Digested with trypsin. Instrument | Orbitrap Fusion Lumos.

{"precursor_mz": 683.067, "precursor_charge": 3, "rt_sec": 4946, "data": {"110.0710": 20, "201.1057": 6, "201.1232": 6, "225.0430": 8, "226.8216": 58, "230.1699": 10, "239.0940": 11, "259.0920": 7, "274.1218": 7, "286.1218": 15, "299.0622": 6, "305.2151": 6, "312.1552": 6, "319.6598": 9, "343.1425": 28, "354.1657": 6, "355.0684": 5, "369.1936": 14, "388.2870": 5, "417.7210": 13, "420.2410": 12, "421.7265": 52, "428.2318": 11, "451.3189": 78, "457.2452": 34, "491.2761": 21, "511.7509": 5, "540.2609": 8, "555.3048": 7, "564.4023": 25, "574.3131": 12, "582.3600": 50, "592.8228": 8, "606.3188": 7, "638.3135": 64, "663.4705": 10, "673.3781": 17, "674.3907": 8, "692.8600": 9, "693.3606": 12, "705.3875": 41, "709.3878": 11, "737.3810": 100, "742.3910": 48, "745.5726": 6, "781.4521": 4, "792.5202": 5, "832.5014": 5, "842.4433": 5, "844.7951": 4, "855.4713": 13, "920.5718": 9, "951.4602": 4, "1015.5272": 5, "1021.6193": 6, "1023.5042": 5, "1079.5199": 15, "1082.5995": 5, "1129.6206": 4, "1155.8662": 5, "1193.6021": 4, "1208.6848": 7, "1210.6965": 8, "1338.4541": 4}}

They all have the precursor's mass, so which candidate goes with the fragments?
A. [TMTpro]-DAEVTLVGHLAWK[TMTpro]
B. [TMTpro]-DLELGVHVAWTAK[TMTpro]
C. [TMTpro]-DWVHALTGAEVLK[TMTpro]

C fits best. The b and y ion matches total 3 for A, 2 for B and 15 for C.

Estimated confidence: almost certain, 99%
Peak labels:
451.3189 y1
564.4023 y2
663.4705 y3
792.5202 y4
920.5718 y6
1021.6193 y7
420.2410 b1
606.3188 b2
705.3875 b3
842.4433 b4
421.7265 b4++
457.2452 b5++
592.8228 b8++
692.8600 b10++
742.3910 b11++
555.3048 b7-H2O++
110.0710 Imm-H
305.2151 whole tag
693.3606 b10++ M+1